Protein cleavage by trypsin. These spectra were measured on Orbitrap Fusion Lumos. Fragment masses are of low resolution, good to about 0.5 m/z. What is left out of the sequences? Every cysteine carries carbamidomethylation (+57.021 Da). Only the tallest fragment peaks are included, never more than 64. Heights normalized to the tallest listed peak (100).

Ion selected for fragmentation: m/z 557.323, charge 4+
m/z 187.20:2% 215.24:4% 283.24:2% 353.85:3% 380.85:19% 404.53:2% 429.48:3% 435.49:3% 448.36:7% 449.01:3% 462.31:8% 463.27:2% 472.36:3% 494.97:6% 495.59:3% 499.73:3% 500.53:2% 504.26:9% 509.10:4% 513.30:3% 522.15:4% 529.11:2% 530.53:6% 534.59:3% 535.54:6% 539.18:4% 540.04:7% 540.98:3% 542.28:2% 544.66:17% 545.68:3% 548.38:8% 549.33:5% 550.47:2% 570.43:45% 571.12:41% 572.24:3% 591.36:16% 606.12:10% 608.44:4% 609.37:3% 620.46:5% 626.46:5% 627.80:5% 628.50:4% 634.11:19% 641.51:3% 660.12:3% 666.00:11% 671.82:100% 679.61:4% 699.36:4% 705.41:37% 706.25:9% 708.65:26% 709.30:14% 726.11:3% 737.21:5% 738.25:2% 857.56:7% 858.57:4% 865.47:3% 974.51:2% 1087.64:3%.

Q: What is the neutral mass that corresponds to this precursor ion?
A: Take the m/z, subtract 1.00728, multiply what remains by 4, and you get 2225.263 Da.

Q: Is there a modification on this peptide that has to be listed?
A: The answer is no.

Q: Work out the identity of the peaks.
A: 570.43 [y10++], 606.12 [y11++ +A], 679.61 [y12++ +F], 591.36 [y16+++], 634.11 [y17+++ +Q], 671.82 [y18+++ +I], 705.41 [y19+++ +T], 215.24 [b2 +LT], 513.30 [b5 +IQG], 626.46 [b6 +L], 1087.64 [b10], 544.66 [b10++], 608.44 [b6-H2O], 380.85 [y6++ or y10+++]

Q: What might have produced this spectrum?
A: LTIQGLKDFAPGKPLNCIIK 99%